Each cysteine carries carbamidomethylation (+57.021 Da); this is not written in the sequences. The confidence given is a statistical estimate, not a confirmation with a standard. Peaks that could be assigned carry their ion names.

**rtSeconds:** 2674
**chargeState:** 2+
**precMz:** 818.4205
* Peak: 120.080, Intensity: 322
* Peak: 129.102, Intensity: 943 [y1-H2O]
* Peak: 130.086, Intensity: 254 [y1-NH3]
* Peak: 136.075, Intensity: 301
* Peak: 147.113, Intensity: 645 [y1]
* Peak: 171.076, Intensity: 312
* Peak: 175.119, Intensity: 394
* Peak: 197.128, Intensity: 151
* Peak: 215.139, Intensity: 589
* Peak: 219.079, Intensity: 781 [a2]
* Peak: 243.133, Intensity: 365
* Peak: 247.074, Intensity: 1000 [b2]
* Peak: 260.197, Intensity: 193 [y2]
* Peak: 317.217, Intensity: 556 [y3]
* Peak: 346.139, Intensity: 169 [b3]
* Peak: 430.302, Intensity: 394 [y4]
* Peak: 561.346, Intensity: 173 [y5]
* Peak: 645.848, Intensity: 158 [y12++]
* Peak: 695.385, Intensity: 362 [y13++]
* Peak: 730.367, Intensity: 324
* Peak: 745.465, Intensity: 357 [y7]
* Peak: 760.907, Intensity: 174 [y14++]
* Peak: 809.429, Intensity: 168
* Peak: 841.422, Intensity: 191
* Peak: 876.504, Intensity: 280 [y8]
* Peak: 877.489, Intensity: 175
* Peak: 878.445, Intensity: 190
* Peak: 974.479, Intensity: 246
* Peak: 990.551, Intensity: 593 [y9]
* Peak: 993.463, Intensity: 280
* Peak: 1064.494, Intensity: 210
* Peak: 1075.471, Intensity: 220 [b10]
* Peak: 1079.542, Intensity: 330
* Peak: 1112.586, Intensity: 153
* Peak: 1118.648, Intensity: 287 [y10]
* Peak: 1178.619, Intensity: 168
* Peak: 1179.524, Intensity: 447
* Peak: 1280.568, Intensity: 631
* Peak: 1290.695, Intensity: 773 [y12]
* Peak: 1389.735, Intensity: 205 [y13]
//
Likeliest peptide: DMVGDKNMALMLGIK
Match probability: 99%
PTMs: none | Formula: C69H122N18O21S3 | Monoisotopic mass: 1634.8194 Da | Matched intensity: 59% | Bond coverage: 12 of 14 | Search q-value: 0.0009 | Protein: Putative glycolate oxidase, subunit GlcD (HMP0721_1530, E6MHP5) | Precursor neutral mass: 1634.826 Da

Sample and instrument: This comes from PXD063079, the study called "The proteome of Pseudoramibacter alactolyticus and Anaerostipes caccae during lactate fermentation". Species in the dataset: Anaerostipes caccae and Pseudoramibacter alactolyticus. Sample details: material: cells; time: mid-exponential phase. enzyme=trypsin. Precursors were fragmented using HCD; instrument: Q Exactive.